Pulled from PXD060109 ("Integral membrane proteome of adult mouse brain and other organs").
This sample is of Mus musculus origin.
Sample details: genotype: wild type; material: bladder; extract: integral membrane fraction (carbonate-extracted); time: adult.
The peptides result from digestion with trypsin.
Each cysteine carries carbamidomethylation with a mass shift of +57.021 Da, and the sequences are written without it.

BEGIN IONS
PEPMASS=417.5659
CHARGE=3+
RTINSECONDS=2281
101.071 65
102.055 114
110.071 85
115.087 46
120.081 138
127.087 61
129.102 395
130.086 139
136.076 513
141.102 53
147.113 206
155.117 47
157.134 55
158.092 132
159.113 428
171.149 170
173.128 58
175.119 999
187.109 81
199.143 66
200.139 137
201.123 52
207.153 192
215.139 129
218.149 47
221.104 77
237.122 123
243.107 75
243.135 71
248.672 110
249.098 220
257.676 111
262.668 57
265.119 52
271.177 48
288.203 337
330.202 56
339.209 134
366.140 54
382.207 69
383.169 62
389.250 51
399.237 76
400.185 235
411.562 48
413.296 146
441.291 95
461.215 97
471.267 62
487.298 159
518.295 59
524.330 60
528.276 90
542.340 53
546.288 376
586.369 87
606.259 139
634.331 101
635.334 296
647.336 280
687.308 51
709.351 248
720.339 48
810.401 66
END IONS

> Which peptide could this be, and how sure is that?
RKGVTYEELR [confident, 99%]

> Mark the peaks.
- 102.06: imm(E)
- 136.08: imm(Y)
- 158.09: y1-NH3
- 175.12: y1
- 262.67: b5-H2O^2+
- 271.18: y2-NH3
- 288.20: y2
- 399.24: y3-H2O
- 411.56: precursor-H2O^3+
- 413.30: a4
- 441.29: b4
- 524.33: b5-H2O
- 528.28: y4-H2O
- 542.34: b5
- 546.29: y4
- 709.35: y5
- 810.40: y6

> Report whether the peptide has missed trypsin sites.
n = 2; after R1 and K2.